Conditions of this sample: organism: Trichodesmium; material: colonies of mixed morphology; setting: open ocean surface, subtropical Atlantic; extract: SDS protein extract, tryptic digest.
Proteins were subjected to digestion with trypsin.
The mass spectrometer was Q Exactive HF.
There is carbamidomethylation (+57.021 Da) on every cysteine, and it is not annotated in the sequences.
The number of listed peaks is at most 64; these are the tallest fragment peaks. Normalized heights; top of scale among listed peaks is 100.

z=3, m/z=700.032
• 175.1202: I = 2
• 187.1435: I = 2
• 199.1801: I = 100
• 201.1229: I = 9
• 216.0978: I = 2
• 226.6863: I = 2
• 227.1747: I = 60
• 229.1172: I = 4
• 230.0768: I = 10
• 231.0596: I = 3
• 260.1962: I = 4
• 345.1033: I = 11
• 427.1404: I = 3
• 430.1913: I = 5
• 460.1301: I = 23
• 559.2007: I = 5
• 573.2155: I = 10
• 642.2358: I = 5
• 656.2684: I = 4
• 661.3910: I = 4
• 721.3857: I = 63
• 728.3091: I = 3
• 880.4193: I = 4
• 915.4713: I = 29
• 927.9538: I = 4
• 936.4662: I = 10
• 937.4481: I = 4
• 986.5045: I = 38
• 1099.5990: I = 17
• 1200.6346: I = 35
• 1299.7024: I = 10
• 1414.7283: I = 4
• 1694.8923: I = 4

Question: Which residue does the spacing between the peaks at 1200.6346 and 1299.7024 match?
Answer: Taking the difference yields 99.0678, in agreement with valine (V), residue mass 99.0684.

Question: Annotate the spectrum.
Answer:
260.1962	y_2 +LK
721.3857	y_6
915.4713	y_8 +GH
986.5045	y_9 +A
1200.6346	y_11 +TI
1299.7024	y_12 +V
1414.7283	y_13 +D
936.4662	y_17(2+)
227.1747	b_2 +LL
927.9538	y_17-NH3(2+)
199.1801	a_2
201.1229	int VT
229.1172	int ID
230.0768	int DN
231.0596	int DD
345.1033	int DDN
430.1913	int NDVT
460.1301	int DDND

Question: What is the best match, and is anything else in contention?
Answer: LLIDDNDVTIAGHPSNYLK
Est. probability: 99%

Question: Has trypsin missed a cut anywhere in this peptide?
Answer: There are none.